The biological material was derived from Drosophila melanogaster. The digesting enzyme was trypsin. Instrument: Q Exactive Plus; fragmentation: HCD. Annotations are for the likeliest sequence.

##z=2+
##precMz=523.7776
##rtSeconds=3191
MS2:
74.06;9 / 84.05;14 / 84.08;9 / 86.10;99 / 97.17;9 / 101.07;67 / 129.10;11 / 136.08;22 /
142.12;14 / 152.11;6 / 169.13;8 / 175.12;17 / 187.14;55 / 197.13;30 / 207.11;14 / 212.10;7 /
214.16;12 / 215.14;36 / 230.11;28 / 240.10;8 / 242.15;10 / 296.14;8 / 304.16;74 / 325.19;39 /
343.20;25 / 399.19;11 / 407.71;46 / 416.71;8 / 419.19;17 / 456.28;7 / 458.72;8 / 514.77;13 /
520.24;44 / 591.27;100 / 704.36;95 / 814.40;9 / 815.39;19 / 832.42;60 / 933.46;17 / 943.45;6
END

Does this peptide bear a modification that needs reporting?
Negative.

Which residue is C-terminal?
Residue: arginine (R).

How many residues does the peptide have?
9 residues.

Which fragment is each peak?
  74.06 immonium T
  84.05 immonium E-H2O
  86.10 immonium L/I
  101.07 immonium Q
  175.12 y1
  187.14 a2
  197.13 b2-H2O
  212.10 int(TQ-H2O)
  214.16 int(QL-CO)
  215.14 b2
  230.11 int(TQ)
  242.15 int(QL)
  296.14 y5^2
  304.16 y2
  325.19 b3-H2O
  343.20 b3
  407.71 y7-H2O^2
  416.71 y7^2
  419.19 y3
  456.28 b4
  458.72 y8-NH3^2
  514.77 precursor-H2O^2
  520.24 y4
  591.27 y5
  704.36 y6
  814.40 y7-H2O
  815.39 y7-NH3
  832.42 y7
  933.46 y8

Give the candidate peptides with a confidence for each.
LTQLATDER
Posterior probability: 99%